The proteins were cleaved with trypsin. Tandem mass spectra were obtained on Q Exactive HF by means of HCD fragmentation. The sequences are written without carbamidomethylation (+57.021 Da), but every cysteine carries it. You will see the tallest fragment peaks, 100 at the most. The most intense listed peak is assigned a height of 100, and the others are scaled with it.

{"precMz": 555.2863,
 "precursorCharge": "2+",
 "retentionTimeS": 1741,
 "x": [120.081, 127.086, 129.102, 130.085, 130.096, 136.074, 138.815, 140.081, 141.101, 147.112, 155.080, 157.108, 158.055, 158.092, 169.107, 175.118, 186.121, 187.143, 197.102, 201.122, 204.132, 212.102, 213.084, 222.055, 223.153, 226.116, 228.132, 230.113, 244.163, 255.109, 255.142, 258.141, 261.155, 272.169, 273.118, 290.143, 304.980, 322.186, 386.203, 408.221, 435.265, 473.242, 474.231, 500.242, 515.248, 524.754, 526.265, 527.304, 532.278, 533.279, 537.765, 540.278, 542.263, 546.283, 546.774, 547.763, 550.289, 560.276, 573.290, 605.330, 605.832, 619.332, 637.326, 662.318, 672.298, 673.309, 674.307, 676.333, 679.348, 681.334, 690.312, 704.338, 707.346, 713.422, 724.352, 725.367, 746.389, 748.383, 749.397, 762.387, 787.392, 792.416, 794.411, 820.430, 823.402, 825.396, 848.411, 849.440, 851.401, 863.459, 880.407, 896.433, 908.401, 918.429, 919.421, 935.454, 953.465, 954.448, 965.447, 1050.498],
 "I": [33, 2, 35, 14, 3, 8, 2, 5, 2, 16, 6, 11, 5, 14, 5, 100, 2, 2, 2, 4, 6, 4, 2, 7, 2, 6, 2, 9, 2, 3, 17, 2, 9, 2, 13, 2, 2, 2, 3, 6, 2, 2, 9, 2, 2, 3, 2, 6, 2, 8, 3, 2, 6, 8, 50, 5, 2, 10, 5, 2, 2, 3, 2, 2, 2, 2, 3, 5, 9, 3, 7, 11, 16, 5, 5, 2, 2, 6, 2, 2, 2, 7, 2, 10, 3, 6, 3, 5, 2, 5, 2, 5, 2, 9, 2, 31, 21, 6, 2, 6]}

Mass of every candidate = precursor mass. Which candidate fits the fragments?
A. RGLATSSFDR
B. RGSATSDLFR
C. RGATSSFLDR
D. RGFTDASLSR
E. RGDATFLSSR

Result: C, RGATSSFLDR. Matches (b and y ions) = 6 for A, 10 for B, 13 for C, 5 for D and 5 for E.

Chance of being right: 99%
Annotated peaks:
imm(F): 120.081
y1-H2O: 157.108
y1-NH3: 158.092
y1: 175.118
b2-NH3: 197.102
int. GAT-H2O: 212.102
int. GAT: 230.113
y2-NH3: 273.118
y2: 290.143
y3-NH3: 386.203
b5: 473.242
y4-H2O: 532.278
y4-NH3: 533.279
b6-H2O: 542.263
precursor-H2O²⁺: 546.283
precursor-NH3²⁺: 546.774
y4: 550.289
b6: 560.276
y5: 637.326
a7: 679.348
b7-NH3: 690.312
b7: 707.346
y6: 724.352
b8: 820.430
y7: 825.396
y8: 896.433
b9-NH3: 918.429
b9: 935.454
y9: 953.465